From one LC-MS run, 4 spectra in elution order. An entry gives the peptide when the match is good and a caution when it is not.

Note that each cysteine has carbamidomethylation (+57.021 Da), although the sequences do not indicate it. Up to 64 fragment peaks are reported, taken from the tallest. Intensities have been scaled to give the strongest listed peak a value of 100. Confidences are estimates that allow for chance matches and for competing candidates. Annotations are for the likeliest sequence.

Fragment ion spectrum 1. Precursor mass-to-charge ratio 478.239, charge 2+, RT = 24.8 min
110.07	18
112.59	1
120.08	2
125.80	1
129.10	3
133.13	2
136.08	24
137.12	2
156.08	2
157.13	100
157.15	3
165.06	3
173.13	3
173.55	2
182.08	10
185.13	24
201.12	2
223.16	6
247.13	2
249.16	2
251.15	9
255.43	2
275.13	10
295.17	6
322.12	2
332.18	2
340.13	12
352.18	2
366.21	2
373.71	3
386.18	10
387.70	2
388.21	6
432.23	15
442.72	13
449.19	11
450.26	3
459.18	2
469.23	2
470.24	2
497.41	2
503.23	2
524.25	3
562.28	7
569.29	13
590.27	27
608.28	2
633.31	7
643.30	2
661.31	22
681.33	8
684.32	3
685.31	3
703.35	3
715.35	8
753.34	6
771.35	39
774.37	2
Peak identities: y(1) +Y = 182.08, y(2) +I = 295.17, y(3) +H = 432.23, y(4) +H = 569.29, y(5) +D = 684.32, y(6) +S = 771.35, y(6)^2+ = 386.18, y(7)^2+ +L = 442.72, b(2) +AL = 185.13, b(5) +SDH = 524.25, b(6) +H = 661.31, b(7)^2+ +I = 387.70, y(6)-H2O = 753.34, b(6)-H2O = 643.30, a(2) = 157.13, a(6) = 633.31, parent-H2O^2+ = 469.23, internal LS-CO = 173.13, internal LS = 201.12, internal HI-CO = 223.16, internal HH-CO = 247.13, internal HI = 251.15, internal HH = 275.13, internal SDH-H2O = 322.12, internal SDH = 340.13, internal HHI = 388.21, imm H = 110.07, imm Y = 136.08
Call: ALSDHHIY
Reliability: 0.99
Next best: none found

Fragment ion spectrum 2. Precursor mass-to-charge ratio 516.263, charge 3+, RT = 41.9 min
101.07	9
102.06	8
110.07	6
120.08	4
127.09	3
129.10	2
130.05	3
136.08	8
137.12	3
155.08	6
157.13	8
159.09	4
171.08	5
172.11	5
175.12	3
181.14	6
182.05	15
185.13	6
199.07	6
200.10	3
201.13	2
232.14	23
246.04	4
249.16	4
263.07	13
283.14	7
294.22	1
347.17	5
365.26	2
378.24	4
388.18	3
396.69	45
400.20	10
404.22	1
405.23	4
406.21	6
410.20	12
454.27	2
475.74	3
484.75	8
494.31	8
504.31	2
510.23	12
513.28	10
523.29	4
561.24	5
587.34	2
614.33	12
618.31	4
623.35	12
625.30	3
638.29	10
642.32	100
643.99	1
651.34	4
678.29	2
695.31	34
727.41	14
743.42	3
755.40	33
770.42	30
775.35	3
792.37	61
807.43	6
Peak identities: y(1) +R = 175.12, y(2) +G = 232.14, y(3) +D = 347.17, y(4) +Y = 510.23, y(5) +Q = 638.29, y(6) +G = 695.31, y(7) +P = 792.37, y(7)^2+ = 396.69, b(3) +RNE = 400.20, b(4) +L = 513.28, b(5) +E = 642.32, b(6) +I = 755.40, y(6)-NH3 = 678.29, y(7)-NH3 = 775.35, y(7)-NH3^2+ = 388.18, b(5)-NH3 = 625.30, a(5) = 614.33, a(6) = 727.41, internal PG-CO = 127.09, internal PG = 155.08, internal PGQ = 283.14, internal PGQYD = 561.24, imm Q = 101.07, imm E = 102.06, imm Y = 136.08
Call: RNELEIPGQYDGR
Reliability: 0.99
Next best: none found

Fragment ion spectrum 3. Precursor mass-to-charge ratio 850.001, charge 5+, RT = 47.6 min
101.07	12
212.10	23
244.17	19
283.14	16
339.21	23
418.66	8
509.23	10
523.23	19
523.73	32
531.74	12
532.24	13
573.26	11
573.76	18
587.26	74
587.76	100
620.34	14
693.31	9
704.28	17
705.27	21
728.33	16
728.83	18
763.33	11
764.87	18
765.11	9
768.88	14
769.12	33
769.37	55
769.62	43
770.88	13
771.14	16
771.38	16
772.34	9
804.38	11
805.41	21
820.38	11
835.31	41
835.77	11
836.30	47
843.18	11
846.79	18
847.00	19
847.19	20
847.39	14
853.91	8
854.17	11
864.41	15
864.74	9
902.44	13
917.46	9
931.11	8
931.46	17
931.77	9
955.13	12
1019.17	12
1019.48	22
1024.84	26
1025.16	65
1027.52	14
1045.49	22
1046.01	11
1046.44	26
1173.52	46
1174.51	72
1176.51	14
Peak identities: y(2) +PK = 244.17, y(30)^3+ = 1024.84, b(6) = 705.27, b(7) +M = 836.30, b(7)^2+ = 418.66, b(9) +PL = 1046.44, b(9)^2+ = 523.73, b(10) +Q = 1174.51, b(10)^2+ = 587.76, b(12)^2+ +PN = 693.31, b(13)^2+ +A = 728.83, b(14)^2+ +S = 772.34, b(14)-H2O^2+ = 763.33, b(15)-NH3^2+ = 820.38, internal PNA = 283.14, internal PLQ = 339.21, imm Q = 101.07, y(30)^3+ iso1 = 1025.16
Call: [Carbamyl]-SENHGHMPLQPNASLNEEEGTQGHPDGTPPKLDTANGTPK
Reliability: 0.60
Next best: anything else, probability 0.40

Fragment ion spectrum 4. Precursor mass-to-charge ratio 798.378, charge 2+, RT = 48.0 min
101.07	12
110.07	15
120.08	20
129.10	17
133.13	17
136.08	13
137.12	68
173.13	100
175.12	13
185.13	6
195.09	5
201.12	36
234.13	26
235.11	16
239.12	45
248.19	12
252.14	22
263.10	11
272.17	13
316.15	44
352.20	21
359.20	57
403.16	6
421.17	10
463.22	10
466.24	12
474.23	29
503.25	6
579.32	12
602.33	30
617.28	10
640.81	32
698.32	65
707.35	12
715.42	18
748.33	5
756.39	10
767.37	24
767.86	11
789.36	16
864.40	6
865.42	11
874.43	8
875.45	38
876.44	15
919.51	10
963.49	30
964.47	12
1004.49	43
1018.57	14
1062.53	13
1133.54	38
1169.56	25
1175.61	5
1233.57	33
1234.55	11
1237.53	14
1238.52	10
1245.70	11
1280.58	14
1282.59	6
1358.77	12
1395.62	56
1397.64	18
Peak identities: y(1) +R = 175.12, y(2) +P = 272.17, y(3) +S = 359.20, y(4) +D = 474.23, y(5) +K = 602.33, y(6) +L = 715.42, y(7) +C = 875.45, y(8) +E = 1004.49, y(9) +E = 1133.54, y(10) +F = 1280.58, y(10)^2+ = 640.81, y(11) +D = 1395.62, y(11)^2+ = 698.32, b(2) +TV = 201.12, b(3) +D = 316.15, b(4) +F = 463.22, b(10) = 1237.53, a(2) = 173.13, parent-H2O^2+ = 789.36, internal DF-CO = 235.11, internal DF = 263.10, internal ECL = 403.16, imm F = 120.08
Call: TVDFEECLKDSPR
Reliability: 0.99
Next best: none found

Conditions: Taxon: Homo sapiens. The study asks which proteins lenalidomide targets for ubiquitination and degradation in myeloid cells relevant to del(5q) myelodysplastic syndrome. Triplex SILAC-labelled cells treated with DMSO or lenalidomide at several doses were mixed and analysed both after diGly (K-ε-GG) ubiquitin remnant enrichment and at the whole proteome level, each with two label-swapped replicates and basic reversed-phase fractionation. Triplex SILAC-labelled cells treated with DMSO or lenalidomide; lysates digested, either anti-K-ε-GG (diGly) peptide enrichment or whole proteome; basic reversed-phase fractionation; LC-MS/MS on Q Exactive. Fragmentation technique: HCD.